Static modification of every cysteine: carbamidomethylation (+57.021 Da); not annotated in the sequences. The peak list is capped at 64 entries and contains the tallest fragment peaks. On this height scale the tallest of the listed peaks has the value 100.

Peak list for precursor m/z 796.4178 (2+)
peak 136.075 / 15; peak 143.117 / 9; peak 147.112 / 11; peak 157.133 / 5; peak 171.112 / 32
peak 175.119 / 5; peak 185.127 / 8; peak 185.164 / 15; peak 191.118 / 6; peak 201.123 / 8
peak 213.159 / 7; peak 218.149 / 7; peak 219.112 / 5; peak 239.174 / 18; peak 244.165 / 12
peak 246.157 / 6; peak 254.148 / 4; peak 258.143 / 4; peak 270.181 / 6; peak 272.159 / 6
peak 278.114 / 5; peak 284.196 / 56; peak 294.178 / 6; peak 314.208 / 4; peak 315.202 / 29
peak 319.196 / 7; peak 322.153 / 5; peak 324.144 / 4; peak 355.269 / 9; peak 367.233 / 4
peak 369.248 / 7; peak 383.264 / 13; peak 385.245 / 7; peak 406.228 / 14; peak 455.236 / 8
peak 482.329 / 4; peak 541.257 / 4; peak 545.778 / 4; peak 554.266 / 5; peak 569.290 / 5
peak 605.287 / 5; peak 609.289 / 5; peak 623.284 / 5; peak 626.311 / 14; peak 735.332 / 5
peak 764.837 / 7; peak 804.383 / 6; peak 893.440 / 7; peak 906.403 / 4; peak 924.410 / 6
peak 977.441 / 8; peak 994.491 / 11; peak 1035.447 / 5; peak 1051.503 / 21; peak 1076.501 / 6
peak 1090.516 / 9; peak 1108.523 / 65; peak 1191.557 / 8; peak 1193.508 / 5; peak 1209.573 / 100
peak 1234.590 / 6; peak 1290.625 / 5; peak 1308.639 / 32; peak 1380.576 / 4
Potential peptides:
  VAIVTGGTD(-18.01)GIGYSTAK - likely, 80%
Observed mass: 1590.821 Da
Fragment assignments: 147.112 [y1]; 218.149 [y2]; 319.196 [y3]; 406.228 [y4]; 569.290 [y5]; 626.311 [y6]; 893.440 [y9]; 994.491 [y10]; 1051.503 [y11]; 1108.523 [y12]; 1209.573 [y13]; 605.287 [y13++]; 1308.639 [y14]; 171.112 [b2]; 284.196 [b3]; 383.264 [b4]; 201.123 [y2-NH3]; 609.289 [y6-NH3]; 1090.516 [y12-H2O]; 1191.557 [y13-H2O]; 1290.625 [y14-H2O]; 143.117 [a2]; 355.269 [a4]; 157.133 [int(AI-CO)]; 185.127 [int(AI)]; 185.164 [int(IV-CO)]; 213.159 [int(IV)]; 258.143 [int(VTG)]; 314.208 [int(IVT)]; 385.245 [int(AIVT)]; 136.075 [imm. Y]

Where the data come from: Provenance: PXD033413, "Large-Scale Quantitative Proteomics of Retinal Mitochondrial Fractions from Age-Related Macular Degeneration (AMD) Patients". Organism of origin: Homo sapiens. Conditions of this sample: material: retinal pigment epithelium, organelle-enriched fraction; clinical group: early AMD (Minnesota Grading System stage 2). Proteins were proteolysed with trypsin. Spectrometer: Orbitrap Fusion Lumos.